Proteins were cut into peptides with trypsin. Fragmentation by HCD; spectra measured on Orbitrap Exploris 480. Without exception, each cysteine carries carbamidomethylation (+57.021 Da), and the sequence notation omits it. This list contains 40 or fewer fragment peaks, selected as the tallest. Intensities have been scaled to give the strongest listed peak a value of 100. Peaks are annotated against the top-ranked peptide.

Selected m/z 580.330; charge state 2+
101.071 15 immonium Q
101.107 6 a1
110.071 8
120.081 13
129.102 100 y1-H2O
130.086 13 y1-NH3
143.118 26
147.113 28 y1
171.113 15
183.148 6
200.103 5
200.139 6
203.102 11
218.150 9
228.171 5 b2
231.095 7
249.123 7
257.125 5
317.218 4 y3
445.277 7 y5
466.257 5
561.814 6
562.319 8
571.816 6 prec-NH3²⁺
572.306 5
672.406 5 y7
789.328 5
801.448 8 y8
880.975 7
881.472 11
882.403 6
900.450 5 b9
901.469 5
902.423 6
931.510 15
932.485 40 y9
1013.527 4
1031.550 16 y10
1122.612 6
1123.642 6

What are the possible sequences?
KVMEQVGAGIK
Chance of being right: 0.99